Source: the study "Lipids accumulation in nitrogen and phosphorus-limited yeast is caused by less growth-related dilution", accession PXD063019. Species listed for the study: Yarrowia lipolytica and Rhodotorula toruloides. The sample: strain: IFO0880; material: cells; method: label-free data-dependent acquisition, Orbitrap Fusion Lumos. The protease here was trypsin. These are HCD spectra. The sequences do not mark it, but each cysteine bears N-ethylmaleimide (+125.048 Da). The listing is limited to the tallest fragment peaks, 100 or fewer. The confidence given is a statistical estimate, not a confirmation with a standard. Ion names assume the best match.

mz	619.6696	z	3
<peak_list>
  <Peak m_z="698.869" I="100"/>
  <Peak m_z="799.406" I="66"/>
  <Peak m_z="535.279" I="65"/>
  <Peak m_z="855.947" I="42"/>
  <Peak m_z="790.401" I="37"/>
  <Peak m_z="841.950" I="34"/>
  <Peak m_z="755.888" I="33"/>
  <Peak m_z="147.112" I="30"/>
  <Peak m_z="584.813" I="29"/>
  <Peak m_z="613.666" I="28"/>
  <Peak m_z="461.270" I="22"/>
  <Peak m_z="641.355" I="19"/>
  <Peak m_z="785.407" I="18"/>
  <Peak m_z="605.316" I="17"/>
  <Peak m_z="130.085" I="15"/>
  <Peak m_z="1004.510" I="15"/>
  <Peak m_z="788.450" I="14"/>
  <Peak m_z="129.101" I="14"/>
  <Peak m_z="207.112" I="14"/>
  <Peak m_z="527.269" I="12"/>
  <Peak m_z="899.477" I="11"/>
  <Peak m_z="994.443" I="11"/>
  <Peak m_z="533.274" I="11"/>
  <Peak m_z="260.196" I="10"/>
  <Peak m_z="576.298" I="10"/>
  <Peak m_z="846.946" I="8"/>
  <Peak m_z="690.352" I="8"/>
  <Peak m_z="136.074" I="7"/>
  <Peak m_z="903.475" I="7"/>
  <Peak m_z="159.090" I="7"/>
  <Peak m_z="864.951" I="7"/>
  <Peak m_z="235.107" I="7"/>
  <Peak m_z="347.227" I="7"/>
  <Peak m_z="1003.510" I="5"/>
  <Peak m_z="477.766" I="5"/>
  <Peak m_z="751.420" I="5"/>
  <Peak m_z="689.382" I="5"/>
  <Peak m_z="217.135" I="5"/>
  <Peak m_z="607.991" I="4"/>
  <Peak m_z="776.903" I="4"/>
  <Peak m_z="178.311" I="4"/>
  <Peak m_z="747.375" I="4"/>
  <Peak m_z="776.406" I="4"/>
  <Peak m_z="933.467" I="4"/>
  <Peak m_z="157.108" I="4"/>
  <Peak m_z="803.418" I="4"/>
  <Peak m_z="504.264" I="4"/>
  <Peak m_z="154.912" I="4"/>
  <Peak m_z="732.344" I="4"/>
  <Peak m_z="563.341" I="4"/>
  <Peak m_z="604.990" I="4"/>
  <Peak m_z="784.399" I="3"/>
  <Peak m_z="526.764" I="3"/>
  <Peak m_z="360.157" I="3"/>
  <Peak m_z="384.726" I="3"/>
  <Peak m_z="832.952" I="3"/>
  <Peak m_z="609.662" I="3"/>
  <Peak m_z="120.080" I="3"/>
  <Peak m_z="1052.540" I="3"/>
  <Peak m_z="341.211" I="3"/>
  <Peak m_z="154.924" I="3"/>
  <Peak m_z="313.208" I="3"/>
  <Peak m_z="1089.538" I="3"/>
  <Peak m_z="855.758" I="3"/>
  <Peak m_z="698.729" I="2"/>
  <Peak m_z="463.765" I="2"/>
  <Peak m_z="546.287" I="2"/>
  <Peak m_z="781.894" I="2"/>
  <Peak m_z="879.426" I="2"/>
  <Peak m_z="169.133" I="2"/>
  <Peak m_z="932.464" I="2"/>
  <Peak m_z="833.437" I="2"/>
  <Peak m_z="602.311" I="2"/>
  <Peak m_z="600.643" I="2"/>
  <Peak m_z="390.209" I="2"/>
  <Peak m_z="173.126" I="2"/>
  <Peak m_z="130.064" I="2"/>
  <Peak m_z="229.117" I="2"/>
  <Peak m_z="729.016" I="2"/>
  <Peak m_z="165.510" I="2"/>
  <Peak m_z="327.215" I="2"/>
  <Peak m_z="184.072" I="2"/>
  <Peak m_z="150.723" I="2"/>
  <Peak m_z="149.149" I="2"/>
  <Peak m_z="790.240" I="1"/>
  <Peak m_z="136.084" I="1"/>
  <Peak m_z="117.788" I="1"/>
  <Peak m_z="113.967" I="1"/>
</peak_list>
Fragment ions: 147.112 = y1 | 260.196 = y2 | 347.227 = y3 | 461.270 = y4 | 576.298 = y5 | 689.382 = y6 | 788.450 = y7 | 903.475 = y8 | 313.208 = b2 | 157.108 = b2 2+ | 341.211 = b6 2+ | 384.726 = b7 2+ | 477.766 = b8 2+ | 535.279 = b9 2+ | 584.813 = b10 2+ | 641.355 = b11 2+ | 698.869 = b12 2+ | 755.888 = b13 2+ | 799.406 = b14 2+ | 855.947 = b15 2+ | 129.101 = y1-H2O | 130.085 = y1-NH3 | 841.950 = y15-H2O 2+ | 563.341 = b5-NH3 | 751.420 = b7-NH3 | 526.764 = b9-NH3 2+ | 690.352 = b12-NH3 2+ | 747.375 = b13-NH3 2+ | 790.401 = b14-H2O 2+ | 846.946 = b15-H2O 2+ | 613.666 = prec-H2O 3+ | 229.117 = internal LD | 159.090 = immonium W
Candidate sequences:
1) RRPGLTSWDVLDNSLK	99%
Modified residues: none; Calculated mass: 1855.9904 Da; Error: -1.9 ppm; Share of listed intensity explained: 72%; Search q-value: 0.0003; Precursor neutral mass: 1855.987 Da